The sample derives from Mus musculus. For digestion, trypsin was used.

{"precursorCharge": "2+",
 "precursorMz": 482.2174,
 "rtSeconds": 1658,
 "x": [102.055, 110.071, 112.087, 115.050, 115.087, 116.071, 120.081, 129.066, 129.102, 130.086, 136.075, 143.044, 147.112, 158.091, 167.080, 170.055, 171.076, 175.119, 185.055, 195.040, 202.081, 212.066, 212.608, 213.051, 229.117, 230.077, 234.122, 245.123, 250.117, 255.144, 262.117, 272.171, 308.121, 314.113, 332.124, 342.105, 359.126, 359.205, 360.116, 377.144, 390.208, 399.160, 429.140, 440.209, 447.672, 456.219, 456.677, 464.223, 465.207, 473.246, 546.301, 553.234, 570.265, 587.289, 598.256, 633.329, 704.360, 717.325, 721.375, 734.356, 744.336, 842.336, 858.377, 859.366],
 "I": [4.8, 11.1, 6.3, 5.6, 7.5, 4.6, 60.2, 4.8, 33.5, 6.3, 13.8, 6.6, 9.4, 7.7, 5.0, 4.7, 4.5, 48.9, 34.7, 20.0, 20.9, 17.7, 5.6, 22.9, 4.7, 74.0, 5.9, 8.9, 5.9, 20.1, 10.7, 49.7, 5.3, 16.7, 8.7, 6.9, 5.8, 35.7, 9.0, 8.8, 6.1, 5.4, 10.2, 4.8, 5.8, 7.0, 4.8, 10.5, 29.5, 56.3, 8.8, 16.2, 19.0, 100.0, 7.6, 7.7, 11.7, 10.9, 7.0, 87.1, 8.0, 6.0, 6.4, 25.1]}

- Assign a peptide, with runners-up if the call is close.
  DNFNNSPR - very high, 99%

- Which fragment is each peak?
  587.289,y5
734.356,y6
230.077,b2
120.081,F immonium
473.246,y4
272.171,y2
175.119,y1
359.205,y3
213.051,b2-17
202.081,a2
255.144,y2-17
570.265,y5-17
212.066,b2-18
717.325,y6-17
262.117,NF internal
360.116,b3-17
377.144,b3
158.091,y1-17
456.219,y4-17
112.087,R-17 immonium
234.122,NF-28 internal

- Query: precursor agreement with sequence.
  Calculated m/z 482.2176 implies an error of -0.4 ppm.

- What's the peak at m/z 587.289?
  m/z 587.289 is identified as y5, representing the last 5 residues (NNSPR), charge 1+.

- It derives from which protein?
  Calcium-activated chloride channel regulator 4A (Clca4a, Q6Q473), residues 803 to 810.

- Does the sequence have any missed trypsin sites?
  No.